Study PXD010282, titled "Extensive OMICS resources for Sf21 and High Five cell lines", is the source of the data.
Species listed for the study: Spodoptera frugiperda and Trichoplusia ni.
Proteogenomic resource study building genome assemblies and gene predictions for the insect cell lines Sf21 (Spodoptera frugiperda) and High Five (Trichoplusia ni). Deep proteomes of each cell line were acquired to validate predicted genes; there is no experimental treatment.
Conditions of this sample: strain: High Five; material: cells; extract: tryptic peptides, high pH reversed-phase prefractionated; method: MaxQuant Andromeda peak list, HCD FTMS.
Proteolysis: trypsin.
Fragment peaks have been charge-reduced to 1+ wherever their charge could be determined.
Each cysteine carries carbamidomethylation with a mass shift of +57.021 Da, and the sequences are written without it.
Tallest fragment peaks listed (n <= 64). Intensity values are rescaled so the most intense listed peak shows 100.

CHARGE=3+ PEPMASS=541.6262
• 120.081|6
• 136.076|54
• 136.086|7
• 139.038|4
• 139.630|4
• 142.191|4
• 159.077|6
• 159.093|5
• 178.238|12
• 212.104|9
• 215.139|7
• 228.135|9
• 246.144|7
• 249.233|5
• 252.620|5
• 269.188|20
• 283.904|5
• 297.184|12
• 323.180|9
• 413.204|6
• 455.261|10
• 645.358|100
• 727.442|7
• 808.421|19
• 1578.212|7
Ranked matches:
* SAISLETLYPNSSLK, 60%
Fragment ions:
• 120.081|6 <?>
• 136.076|54 <immonium Y>
• 136.086|7 <?>
• 139.038|4 <?>
• 139.630|4 <?>
• 142.191|4 <?>
• 159.077|6 <b2>
• 159.093|5 <?>
• 178.238|12 <?>
• 212.104|9 <int(PN)>
• 215.139|7 <int(TL)>
• 228.135|9 <?>
• 246.144|7 <?>
• 249.233|5 <?>
• 252.620|5 <?>
• 269.188|20 <?>
• 283.904|5 <?>
• 297.184|12 <?>
• 323.180|9 <y6(2+)>
• 413.204|6 <?>
• 455.261|10 <?>
• 645.358|100 <y6>
• 727.442|7 <?>
• 808.421|19 <y7>
• 1578.212|7 <?>